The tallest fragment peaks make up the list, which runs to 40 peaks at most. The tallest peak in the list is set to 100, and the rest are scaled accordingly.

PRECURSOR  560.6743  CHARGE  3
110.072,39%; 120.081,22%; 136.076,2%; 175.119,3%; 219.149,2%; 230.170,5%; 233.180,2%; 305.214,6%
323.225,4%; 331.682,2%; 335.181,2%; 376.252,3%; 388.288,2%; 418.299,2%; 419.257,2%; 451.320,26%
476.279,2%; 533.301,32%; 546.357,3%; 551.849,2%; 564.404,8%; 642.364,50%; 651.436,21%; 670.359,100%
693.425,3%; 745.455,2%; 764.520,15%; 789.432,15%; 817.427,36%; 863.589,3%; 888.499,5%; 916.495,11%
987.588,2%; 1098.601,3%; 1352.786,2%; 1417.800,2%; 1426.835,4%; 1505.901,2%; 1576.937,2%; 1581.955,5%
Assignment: (+304.21)-NGGHFVISIK(+304.21) - confident
Modifications: a TMTpro tag on the N-terminus and a TMTpro tag on K10; Molecular formula: C65[13C]14H128N16[15N]4O19; Monoisotopic mass: 1679.0016 Da; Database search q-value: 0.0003; From protein: rRNA 2'-O-methyltransferase fibrillarin (FBL, A0A9F2QXN2); Position in protein: 247-256; Precursor neutral mass: 1679.001 Da; Order not fixed by the main ion series: none
Fragment matches:
* 670.359 = b4
* 642.364 = a4
* 110.072 = imm H
* 817.427 = b5
* 533.301 = b3
* 451.320 = y1
* 120.081 = imm F
* 651.436 = y3
* 789.432 = a5
* 764.520 = y4
* 916.495 = b6
* 564.404 = y2
* 305.214 = intact tag
* 888.499 = a6
* 863.589 = y5
* 1098.601 = b8-H2O
* 419.257 = b1
* 476.279 = b2

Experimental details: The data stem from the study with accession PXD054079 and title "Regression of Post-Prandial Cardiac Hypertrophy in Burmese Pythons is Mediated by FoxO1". Source species: Python bivittatus. Digestion enzyme: trypsin. Spectra were acquired on Q Exactive HF-X. Charge deconvolution was applied to those fragments whose charge was readable.